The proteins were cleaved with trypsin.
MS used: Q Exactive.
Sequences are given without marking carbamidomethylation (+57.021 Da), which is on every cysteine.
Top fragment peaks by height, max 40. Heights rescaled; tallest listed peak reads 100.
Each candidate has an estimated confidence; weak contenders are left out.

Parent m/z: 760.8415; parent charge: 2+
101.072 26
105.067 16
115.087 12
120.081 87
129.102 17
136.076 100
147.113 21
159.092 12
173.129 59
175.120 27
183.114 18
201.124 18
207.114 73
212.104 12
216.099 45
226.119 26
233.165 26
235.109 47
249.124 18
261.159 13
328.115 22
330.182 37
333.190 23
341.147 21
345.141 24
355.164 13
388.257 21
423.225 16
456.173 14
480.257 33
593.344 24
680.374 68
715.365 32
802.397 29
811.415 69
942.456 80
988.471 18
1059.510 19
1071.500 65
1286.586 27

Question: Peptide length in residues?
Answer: 13 amino acid residues.

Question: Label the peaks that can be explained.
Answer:
| m/z | ion |
|---|---|
| 101.072 | Imm-Q |
| 120.081 | Imm-F |
| 136.076 | Imm-Y |
| 173.129 | internal SI-CO |
| 175.120 | y1 |
| 183.114 | internal SI-H2O |
| 201.124 | internal SI |
| 207.114 | a2 |
| 216.099 | internal SQ |
| 233.165 | internal IF-CO |
| 235.109 | b2 |
| 261.159 | internal IF |
| 333.190 | y3 |
| 345.141 | internal SQE |
| 480.257 | y4 |
| 593.344 | y5 |
| 680.374 | y6 |
| 811.415 | y7 |
| 942.456 | y8 |
| 1071.500 | y9 |
| 1286.586 | y11 |

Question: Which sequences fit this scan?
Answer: YASQEMMSIFSAR
Match probability: 0.90

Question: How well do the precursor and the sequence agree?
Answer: The m/z calculates to 760.8472, so the error is -7.5 ppm.